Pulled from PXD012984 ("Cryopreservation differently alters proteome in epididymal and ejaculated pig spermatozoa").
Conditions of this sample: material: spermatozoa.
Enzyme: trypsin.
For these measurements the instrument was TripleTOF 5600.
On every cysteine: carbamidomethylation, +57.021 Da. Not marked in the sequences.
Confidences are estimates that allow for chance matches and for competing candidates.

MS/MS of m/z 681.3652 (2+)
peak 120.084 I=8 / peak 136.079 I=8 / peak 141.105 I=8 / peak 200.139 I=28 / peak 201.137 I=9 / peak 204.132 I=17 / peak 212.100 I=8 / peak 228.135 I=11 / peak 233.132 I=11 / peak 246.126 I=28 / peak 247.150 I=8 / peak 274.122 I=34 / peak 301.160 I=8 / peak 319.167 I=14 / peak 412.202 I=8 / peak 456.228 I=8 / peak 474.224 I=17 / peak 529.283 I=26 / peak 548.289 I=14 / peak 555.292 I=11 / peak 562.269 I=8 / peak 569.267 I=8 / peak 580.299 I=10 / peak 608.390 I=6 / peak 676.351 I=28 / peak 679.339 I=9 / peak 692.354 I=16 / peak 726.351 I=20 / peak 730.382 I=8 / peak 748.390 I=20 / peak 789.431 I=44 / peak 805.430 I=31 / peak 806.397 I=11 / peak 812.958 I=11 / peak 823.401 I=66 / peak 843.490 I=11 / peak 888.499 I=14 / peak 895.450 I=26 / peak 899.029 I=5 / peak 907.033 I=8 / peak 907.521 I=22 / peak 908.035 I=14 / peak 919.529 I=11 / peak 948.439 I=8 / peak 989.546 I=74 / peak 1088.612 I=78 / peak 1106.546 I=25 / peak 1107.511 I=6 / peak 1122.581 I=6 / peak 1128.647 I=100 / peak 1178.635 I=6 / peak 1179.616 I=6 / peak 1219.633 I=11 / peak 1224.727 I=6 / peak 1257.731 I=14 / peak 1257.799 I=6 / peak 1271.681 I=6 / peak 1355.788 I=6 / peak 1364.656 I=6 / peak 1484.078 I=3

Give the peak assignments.
548.289 (y(4)), 676.351 (y(5)), 789.431 (y(6)), 888.499 (y(7)), 989.546 (y(8)), 1088.612 (y(9)), 274.122 (b(2)), 456.228 (b(4)-H2O), 555.292 (b(5)-H2O), 246.126 (a(2))

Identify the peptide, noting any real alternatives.
SWVTVIQLMER (99%)

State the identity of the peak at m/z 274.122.
m/z 274.122 is assigned as b(2), that is, the first 2 residues (SW), charge 1+.

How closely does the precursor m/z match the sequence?
From the calculated m/z, 681.3659, an error of -1.1 ppm follows.

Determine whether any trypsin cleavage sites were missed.
Missed sites: 0.

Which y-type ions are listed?
y4, y5, y6, y7, y8 and y9.